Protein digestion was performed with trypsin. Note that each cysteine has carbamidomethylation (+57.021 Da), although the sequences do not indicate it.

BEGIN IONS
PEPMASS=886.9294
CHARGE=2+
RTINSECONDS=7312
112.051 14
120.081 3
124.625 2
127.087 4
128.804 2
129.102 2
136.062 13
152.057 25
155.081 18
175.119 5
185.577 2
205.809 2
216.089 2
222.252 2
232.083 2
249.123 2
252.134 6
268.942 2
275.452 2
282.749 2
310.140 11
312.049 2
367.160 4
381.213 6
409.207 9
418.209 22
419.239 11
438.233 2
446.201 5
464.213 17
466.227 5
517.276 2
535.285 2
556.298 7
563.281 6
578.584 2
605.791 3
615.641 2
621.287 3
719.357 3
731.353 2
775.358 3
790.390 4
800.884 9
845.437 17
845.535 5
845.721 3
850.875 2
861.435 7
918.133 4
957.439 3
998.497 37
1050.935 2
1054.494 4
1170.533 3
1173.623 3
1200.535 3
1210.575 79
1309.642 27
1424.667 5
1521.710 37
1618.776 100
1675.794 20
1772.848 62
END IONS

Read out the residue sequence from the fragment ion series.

Precursor record: m/z 886.9294 | charge 2+ | neutral mass 1771.844 Da.

y series, read from the C-terminus, beginning at water plus a proton (19.018):
y1 175.119: +156.101 = R
y3 419.239: +244.120 = a gap, perhaps F + P, or L/I + M
y4 556.298: +137.059 = H
y5 719.357: +163.059 = Y
y6 790.390: +71.033 = A
y7 861.435: +71.045 = A
y8 998.497: +137.062 = H
y10 1210.575: +212.078 = a gap, perhaps D + P
y11 1309.642: +99.067 = V
y12 1424.667: +115.025 = D
y13 1521.710: +97.043 = P
y14 1618.776: +97.066 = P
y15 1675.794: +57.018 = G
Beyond the last y ion, up to the whole peptide (MH+): 97.06 = P

We read the b series from the N-terminus, starting from a proton (1.007):
b2 155.081: +154.074 = a gap, perhaps G + P
b3 252.134: +97.053 = P
b5 464.213: +212.079 = a gap, perhaps D + P
b6 563.281: +99.068 = V
b8 775.358: +212.077 = a gap, perhaps D + P
b? 1054.494: +279.136 = an open gap

Result: PGPPDV<212.077>HAAYH<244.120>R, incomplete where a mass is shown.

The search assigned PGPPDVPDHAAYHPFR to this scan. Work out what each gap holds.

PD weighs 212.080, for the gap of 212.077.
PF weighs 244.121, for the gap of 244.120.
The peptide's calculated mass is 1771.843 Da.

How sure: 0.99
Peak identities:
- y14, 1618.776
- y10, 1210.575
- p, 1772.848
- y8, 998.497
- y13, 1521.710
- y11, 1309.642
- y15, 1675.794
- b2, 155.081
- b5, 464.213
- y3, 419.239
- int. PPD, 310.140
- y14-18(2+), 800.884
- int. PPDV, 409.207
- y7, 861.435
- y4, 556.298
- b3, 252.134
- b6, 563.281
- y12, 1424.667
- b5-18, 446.201
- y1, 175.119
- a2, 127.087
- int. GPPD, 367.160
- y6, 790.390
- b11, 1054.494
- y10(2+), 605.791
- b8, 775.358
- int. PPDVPD, 621.287
- imm F, 120.081
- y5, 719.357
- a6, 535.285